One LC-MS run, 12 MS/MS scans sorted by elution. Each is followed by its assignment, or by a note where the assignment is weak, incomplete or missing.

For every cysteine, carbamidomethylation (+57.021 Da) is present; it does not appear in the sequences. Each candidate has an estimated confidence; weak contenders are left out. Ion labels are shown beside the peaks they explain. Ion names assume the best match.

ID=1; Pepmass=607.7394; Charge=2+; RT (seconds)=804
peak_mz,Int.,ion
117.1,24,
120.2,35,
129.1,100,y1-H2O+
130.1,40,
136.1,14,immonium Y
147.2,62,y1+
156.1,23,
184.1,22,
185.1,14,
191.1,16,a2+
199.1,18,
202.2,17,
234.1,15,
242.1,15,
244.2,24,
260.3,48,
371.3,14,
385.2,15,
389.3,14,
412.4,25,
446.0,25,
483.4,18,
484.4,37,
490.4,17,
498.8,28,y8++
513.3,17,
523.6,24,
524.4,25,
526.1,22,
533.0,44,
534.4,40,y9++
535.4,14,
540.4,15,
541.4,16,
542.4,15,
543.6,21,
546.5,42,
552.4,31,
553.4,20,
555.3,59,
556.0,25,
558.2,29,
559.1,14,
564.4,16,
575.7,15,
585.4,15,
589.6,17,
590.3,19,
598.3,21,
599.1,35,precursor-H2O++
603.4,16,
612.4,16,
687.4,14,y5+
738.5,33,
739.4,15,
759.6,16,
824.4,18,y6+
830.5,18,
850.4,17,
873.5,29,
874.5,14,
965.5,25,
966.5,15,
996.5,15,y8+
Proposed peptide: FAGDHCCYGK 40%

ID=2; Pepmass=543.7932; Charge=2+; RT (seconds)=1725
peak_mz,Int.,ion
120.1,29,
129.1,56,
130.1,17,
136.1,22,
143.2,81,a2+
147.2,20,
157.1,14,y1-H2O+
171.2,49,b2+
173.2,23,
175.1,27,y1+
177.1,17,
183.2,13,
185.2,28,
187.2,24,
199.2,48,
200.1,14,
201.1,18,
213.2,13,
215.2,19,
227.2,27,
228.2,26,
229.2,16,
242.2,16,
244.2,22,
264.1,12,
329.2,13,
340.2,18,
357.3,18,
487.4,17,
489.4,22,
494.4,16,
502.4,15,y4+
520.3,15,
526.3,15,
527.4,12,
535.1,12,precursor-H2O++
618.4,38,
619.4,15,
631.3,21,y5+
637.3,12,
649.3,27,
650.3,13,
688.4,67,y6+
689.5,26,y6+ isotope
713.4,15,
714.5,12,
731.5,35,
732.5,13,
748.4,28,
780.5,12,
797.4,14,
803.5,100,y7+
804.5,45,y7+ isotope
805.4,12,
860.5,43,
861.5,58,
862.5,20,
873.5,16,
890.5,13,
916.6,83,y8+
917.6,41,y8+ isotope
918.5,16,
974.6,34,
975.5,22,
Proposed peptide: AVIDGEEVVR 98%
Precursor error: +0.1 ppm | Share of listed intensity explained: 35% | Taxon: Exaiptasia diaphana

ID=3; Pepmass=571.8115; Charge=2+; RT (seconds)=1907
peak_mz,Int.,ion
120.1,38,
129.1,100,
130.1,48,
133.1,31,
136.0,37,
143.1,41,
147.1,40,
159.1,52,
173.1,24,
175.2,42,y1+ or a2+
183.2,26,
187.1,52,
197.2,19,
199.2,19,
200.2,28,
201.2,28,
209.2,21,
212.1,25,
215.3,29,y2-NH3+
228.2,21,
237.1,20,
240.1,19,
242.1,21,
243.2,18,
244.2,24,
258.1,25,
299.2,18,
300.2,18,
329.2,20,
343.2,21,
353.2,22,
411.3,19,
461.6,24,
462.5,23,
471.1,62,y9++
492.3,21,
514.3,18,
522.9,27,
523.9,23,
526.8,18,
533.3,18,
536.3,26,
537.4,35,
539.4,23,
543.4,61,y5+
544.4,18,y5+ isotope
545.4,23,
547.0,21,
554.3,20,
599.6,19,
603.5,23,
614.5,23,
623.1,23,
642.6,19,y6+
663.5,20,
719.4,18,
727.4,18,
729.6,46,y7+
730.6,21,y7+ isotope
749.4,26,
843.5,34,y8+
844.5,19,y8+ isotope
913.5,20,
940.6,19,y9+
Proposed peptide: SDPNSVLVVGR 80%

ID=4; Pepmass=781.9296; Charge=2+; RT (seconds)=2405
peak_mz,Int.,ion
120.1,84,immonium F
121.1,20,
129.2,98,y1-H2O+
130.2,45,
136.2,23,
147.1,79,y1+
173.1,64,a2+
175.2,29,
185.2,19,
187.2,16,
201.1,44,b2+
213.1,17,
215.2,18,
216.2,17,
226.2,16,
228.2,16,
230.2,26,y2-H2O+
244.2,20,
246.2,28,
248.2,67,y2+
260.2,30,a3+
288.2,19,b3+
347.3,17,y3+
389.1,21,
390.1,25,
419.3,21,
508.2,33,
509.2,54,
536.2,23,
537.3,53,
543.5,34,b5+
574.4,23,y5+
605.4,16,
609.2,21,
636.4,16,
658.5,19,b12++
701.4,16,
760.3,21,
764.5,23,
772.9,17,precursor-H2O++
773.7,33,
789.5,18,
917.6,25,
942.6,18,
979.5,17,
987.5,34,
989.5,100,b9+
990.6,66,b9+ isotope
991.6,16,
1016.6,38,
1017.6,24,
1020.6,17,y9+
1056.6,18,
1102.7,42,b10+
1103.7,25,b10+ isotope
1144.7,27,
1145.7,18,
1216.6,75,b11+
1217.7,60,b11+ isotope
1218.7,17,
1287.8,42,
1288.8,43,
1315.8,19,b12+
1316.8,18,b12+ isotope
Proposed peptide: TVSVRPSFDLNVTK 98%
Precursor error: -1.1 ppm | Share of listed intensity explained: 51% | Taxon: Exaiptasia diaphana

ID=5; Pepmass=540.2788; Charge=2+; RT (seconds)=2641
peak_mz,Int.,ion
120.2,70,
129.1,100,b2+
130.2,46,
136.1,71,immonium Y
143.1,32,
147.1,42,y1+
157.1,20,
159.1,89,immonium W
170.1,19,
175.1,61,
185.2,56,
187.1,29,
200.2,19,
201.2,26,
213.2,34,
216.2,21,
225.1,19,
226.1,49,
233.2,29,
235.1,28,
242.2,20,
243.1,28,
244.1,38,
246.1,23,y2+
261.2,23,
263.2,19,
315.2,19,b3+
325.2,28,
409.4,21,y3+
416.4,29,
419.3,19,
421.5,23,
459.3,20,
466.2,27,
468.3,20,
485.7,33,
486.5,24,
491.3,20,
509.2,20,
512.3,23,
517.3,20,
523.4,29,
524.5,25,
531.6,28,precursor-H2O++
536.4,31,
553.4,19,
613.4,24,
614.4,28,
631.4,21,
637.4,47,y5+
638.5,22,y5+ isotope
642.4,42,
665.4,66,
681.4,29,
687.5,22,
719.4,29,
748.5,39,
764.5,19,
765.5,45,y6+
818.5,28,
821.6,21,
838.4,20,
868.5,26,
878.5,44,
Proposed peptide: AGWQLDYVK 99%
Precursor error: -1.6 ppm | Share of listed intensity explained: 25%

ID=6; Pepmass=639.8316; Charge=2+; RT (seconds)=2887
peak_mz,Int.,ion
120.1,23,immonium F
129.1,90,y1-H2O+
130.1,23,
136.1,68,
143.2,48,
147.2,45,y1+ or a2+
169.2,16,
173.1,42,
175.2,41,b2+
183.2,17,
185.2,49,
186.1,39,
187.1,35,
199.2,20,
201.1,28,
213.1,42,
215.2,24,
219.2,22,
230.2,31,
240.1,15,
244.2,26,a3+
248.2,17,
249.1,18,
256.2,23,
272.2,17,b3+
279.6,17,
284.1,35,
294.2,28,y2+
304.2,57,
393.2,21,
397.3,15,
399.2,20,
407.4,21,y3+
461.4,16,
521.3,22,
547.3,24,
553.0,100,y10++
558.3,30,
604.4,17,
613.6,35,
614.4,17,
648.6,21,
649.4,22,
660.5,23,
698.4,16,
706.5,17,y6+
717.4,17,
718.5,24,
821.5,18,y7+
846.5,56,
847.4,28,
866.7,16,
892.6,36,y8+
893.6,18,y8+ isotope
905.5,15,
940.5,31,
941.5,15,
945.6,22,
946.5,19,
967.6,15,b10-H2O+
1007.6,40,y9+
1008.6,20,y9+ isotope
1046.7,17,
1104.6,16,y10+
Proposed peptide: SSPDADSVILFK 99%
Precursor error: -1.3 ppm | Share of listed intensity explained: 31% | Taxon: Exaiptasia diaphana

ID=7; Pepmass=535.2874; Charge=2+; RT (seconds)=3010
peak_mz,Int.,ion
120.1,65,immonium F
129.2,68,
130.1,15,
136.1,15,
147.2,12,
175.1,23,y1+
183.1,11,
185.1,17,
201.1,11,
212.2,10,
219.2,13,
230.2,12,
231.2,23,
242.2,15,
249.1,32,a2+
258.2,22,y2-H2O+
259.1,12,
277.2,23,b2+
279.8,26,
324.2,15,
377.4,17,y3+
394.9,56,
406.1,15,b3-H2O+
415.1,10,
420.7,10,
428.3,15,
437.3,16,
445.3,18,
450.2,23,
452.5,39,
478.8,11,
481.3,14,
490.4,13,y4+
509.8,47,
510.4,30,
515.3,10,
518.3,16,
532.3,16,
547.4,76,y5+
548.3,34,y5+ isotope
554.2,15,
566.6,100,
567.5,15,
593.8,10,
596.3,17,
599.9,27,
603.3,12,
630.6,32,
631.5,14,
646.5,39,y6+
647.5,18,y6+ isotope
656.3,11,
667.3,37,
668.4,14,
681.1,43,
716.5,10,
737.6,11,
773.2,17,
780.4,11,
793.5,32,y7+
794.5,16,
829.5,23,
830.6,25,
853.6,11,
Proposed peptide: EFFVGLTTR 99%
Precursor error: -0.1 ppm | Share of listed intensity explained: 27% | Taxon: Exaiptasia diaphana

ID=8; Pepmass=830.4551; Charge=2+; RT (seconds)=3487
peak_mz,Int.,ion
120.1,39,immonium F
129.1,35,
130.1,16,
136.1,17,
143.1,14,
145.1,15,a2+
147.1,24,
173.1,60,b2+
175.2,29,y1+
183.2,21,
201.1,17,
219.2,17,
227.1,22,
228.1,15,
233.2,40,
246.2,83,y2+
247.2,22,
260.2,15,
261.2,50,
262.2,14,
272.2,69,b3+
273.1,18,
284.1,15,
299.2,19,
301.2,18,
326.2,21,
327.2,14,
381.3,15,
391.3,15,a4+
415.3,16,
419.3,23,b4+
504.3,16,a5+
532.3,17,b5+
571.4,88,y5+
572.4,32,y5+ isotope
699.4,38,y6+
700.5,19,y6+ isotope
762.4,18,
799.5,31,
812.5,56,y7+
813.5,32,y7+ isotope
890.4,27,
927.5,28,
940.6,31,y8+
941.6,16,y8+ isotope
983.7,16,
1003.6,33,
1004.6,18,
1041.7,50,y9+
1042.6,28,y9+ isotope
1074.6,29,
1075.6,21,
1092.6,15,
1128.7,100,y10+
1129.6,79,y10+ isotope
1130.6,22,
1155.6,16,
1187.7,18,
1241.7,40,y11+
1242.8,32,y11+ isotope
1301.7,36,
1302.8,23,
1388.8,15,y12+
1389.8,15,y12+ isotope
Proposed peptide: TAVFLSTQLQPLDAR 99%
Precursor error: -2.1 ppm | Share of listed intensity explained: 56% | Taxon: Exaiptasia diaphana

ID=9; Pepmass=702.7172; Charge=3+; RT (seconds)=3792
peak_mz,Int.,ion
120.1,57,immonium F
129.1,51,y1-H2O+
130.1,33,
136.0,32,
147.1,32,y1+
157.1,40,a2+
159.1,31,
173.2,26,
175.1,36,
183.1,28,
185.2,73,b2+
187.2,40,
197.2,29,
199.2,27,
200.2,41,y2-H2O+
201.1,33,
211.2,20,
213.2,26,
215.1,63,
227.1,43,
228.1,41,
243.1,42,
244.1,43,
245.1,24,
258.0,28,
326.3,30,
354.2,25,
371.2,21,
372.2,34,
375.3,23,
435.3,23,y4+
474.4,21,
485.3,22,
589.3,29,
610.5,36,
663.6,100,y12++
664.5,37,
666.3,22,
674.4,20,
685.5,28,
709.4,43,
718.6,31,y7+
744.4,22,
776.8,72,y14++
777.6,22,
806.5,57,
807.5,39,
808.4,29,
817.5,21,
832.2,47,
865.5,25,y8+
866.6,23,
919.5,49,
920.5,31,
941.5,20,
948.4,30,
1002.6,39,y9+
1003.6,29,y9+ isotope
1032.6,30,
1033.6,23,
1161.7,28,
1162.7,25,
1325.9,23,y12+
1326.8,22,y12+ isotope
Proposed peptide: IALEQPEPLIHFALVCGAK 90%
Precursor error: -2.2 ppm | Share of listed intensity explained: 30% | Taxon: Exaiptasia diaphana

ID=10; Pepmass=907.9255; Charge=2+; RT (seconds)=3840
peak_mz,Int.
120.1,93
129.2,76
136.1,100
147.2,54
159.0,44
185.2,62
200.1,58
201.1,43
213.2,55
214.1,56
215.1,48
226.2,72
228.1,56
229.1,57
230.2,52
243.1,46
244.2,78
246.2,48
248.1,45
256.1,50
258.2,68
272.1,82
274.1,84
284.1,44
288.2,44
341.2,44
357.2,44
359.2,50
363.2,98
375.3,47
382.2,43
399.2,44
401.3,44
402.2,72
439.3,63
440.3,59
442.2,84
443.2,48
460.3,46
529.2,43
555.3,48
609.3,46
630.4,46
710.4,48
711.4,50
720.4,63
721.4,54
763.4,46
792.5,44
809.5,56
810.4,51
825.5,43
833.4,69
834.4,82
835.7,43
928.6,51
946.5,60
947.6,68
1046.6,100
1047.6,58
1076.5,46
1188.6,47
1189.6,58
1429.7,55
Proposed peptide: no confident match

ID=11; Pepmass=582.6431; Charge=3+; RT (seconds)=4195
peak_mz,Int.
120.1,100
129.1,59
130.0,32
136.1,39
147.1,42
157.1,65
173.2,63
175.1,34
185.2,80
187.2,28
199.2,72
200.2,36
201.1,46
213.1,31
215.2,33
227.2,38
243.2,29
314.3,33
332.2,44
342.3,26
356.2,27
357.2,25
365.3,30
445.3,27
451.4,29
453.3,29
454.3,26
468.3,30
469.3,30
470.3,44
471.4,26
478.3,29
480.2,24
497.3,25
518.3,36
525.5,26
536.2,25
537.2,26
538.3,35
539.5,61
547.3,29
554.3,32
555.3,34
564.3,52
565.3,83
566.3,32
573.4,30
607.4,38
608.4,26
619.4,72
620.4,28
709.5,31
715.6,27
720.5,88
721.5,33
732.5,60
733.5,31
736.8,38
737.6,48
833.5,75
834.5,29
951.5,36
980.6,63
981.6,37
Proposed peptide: no peptide assigned

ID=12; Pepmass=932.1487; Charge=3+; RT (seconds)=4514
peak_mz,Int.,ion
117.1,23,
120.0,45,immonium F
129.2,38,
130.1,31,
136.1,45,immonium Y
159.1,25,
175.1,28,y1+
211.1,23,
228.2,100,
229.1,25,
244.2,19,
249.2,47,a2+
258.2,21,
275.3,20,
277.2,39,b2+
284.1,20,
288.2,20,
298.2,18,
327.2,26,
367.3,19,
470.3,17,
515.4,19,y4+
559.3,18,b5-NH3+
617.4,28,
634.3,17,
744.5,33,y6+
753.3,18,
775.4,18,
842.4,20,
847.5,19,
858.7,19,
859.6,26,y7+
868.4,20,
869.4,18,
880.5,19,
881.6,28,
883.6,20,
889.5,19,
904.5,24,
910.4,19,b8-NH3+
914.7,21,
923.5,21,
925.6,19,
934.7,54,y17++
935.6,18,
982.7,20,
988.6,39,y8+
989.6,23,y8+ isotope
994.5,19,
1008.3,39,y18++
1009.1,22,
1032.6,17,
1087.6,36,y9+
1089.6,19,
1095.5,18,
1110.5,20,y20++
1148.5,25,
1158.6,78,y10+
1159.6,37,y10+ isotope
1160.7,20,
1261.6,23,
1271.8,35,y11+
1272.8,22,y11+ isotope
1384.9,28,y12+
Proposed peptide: YLANNGFFPDATVLLAVEDNDIVKR 99%
Precursor error: -3.4 ppm | Share of listed intensity explained: 42% | Taxon: Exaiptasia diaphana

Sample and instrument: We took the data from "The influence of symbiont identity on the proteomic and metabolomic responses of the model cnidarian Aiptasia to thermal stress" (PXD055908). Taxon: Exaiptasia diaphana. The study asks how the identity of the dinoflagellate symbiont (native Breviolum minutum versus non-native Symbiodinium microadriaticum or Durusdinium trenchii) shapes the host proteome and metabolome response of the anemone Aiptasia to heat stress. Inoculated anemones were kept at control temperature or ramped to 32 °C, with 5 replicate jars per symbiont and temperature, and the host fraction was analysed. Sample conditions: material: host tissue fraction (symbionts removed). Digest: trypsin. Note that the data were acquired on Orbitrap Fusion Lumos with HCD fragmentation. Fragments were measured at unit resolution, so match them within 0.5 m/z.